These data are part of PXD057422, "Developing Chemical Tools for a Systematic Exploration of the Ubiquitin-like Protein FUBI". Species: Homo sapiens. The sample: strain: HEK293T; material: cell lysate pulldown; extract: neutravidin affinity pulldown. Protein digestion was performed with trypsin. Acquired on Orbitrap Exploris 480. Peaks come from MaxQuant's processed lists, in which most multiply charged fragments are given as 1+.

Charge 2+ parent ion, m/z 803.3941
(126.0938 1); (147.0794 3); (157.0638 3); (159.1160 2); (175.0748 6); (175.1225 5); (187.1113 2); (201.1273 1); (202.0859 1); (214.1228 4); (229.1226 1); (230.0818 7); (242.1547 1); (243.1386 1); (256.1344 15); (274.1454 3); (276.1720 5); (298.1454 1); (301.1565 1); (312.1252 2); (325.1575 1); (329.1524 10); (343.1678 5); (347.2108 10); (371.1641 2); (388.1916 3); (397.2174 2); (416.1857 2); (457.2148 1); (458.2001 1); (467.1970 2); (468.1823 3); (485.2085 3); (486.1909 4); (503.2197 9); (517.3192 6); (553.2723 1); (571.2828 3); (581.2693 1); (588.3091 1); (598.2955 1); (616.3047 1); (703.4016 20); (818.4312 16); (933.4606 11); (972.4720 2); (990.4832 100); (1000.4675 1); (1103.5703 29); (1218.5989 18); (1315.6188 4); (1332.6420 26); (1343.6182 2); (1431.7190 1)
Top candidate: SSVNDIGDDWK[+42.0470]ATR (confidence 80%)
Matched peaks: 157.0638 (b_2-18); 175.0748 (b_2); 276.1720 (y_2); 485.2085 (b_5-18); 486.1909 (b_5-17); 616.3047 (b_6); 818.4312 (y_6); 933.4606 (y_7); 972.4720 (y_8-18); 990.4832 (y_8); 1103.5703 (y_9); 1218.5989 (y_10); 1315.6188 (y_11-17); 1332.6420 (y_11); 1431.7190 (y_12)